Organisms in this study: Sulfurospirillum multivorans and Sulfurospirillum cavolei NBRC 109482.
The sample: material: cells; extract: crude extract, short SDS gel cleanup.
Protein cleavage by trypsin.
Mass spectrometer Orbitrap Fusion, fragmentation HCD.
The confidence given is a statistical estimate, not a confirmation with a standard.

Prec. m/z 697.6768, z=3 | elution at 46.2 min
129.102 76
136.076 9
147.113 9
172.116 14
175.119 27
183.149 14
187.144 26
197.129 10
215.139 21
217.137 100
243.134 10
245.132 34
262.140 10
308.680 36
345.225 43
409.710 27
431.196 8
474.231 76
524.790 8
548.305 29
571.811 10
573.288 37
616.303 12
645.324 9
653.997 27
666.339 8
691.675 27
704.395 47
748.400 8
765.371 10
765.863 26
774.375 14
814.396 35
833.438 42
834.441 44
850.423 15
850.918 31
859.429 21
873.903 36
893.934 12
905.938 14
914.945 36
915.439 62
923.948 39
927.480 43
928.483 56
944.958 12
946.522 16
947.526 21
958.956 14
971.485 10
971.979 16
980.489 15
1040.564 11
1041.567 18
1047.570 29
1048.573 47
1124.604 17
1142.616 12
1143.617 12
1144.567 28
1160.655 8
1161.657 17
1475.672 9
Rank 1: MIEGISEIRDESDRDGIR
Match probability: 50%
Alternative assignments: MLEGISEIRDESDRDGIR, 50%
The I/L forms fit the peaks equally well.
Measured neutral mass: 2090.009 Da
Fragment ions, assuming the first:
* 175.119 = y1
* 345.225 = y3
* 308.680 = y5 2+
* 409.710 = y7 2+
* 474.231 = y8 2+
* 666.339 = y11 2+
* 774.375 = y13 2+
* 859.429 = y15 2+
* 573.288 = y15 3+
* 923.948 = y16 2+
* 616.303 = y16 3+
* 980.489 = y17 2+
* 653.997 = y17 3+
* 245.132 = b2
* 431.196 = b4
* 1144.567 = b10
* 1475.672 = b13
* 873.903 = b15 2+
* 958.956 = b17 2+
* 765.371 = y13-H2O 2+
* 765.863 = y13-NH3 2+
* 850.423 = y15-H2O 2+
* 850.918 = y15-NH3 2+
* 914.945 = y16-H2O 2+
* 915.439 = y16-NH3 2+
* 971.485 = y17-H2O 2+
* 971.979 = y17-NH3 2+
* 217.137 = a2
* 691.675 = precursor-H2O 3+
* 215.139 = int(IE-CO)
* 243.134 = int(IE)
Likely also present: KIVDNDEIITIEGVGTKDK, 3+, precursor 696.38. Ions: y1 147.113, y2 262.140, y5 548.305, y7 704.395, b7 814.396, y8 833.438, b8 927.480, y9 946.522, b9 1040.564, y10 1047.570, y11 1160.655